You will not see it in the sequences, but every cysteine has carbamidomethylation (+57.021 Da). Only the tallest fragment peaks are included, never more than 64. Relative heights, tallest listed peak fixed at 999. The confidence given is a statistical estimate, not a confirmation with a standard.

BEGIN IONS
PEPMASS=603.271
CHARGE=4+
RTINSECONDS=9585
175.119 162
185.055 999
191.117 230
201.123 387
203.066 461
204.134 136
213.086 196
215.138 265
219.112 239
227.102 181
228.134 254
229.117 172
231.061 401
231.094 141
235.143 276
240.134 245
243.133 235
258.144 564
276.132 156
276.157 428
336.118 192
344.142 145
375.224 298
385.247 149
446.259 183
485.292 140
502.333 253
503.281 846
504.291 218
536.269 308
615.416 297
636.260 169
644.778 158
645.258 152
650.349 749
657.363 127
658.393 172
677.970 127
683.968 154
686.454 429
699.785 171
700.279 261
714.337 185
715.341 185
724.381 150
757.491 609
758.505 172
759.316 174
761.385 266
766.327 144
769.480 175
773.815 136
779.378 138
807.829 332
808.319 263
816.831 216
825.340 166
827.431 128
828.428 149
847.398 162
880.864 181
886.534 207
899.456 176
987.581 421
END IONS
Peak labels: [(203.066, "a2+"), (228.134, "GAV internal"), (231.061, "b2+"), (258.144, "y2-H2O+"), (276.132, "FGA internal"), (276.157, "y2+"), (344.142, "b3+"), (375.224, "y3+"), (446.259, "y4+"), (503.281, "y5+"), (650.349, "y6+"), (699.785, "b11++"), (761.385, "y7-NH3+"), (807.829, "b13-H2O++"), (808.319, "b13-NH3++"), (816.831, "b13++"), (847.398, "y14++"), (880.864, "b14++")]
Likeliest peptide: DDIEEDHLRDCFSQFGAVEK
Match probability: 99%
PTMs: only the fixed ones
Elemental formula: C102H152N28O38S
Monoisotopic mass: 2409.0543 Da
Cleavages seen: 10 of 19
Protein: Zgc:77366 (hnrnpa0a, Q6NYB0)
Protein's organism: Danio rerio
Stretches of unproven order: E4-D6, H7-C11, F12-S13, E19-K20

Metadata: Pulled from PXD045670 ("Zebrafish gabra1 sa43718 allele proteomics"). Biological source: Danio rerio. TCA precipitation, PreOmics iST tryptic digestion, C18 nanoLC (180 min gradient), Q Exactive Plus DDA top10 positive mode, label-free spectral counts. Sample conditions: material: whole brain homogenate. The digest was prepared with trypsin.